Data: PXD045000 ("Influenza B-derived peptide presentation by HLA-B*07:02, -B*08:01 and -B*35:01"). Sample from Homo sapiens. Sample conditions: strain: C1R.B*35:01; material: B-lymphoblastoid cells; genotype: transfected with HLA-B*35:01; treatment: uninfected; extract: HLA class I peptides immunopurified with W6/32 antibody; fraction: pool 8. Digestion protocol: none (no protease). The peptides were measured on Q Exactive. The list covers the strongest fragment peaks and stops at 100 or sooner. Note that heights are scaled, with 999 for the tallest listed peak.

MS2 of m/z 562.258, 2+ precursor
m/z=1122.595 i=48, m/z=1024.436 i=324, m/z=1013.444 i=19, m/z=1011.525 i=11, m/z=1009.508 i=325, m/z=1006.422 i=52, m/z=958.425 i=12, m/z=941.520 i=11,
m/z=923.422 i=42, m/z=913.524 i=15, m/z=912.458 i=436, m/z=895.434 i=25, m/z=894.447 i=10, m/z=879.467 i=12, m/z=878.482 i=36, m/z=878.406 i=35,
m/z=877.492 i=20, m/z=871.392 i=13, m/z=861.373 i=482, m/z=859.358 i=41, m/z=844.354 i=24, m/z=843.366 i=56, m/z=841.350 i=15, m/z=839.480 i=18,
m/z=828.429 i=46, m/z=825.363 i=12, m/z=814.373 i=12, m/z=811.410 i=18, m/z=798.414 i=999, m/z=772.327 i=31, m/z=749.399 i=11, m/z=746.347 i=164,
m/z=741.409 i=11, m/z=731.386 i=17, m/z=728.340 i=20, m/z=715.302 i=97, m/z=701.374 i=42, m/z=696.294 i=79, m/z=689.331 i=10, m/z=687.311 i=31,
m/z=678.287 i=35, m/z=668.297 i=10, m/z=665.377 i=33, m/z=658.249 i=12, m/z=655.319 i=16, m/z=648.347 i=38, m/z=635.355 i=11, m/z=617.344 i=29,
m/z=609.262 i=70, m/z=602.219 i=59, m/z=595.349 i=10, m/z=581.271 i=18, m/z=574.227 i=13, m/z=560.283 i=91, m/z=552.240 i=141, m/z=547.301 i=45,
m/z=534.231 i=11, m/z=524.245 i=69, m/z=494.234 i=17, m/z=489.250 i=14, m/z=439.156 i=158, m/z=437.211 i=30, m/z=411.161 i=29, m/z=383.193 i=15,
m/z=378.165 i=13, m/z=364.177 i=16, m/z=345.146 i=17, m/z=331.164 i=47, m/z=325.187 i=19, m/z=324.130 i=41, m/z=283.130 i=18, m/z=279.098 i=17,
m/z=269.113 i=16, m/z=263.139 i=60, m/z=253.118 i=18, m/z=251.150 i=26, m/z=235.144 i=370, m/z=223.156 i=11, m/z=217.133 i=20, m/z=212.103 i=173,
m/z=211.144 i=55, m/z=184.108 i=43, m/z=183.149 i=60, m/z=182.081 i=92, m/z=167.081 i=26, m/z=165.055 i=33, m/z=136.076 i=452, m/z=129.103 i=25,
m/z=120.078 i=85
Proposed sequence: VYDGEHLGSF 0.99
Modifications: none
Theoretical neutral mass: 1122.4982 Da
Explained intensity: 37%
Bond coverage: 8 of 9
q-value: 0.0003
From protein: Thiosulfate sulfurtransferase (TST, Q16762)
Protein positions: 98-107
Organism: Homo sapiens
Precursor neutral mass: 1122.501 Da
Assigned peaks: y8 = 861.373; immonium Y = 136.076; a2 = 235.144; y9 = 1024.436; y7 = 746.347; internal DGEH = 439.156; y5 = 560.283; b2 = 263.139; y8-H2O = 843.366; y9-H2O = 1006.422; internal GEH = 324.130; internal GEHL = 437.211; y7-H2O = 728.340; y2 = 253.118; b3 = 378.165; b8 = 871.392; b7 = 814.373; b9 = 958.425; y6 = 689.331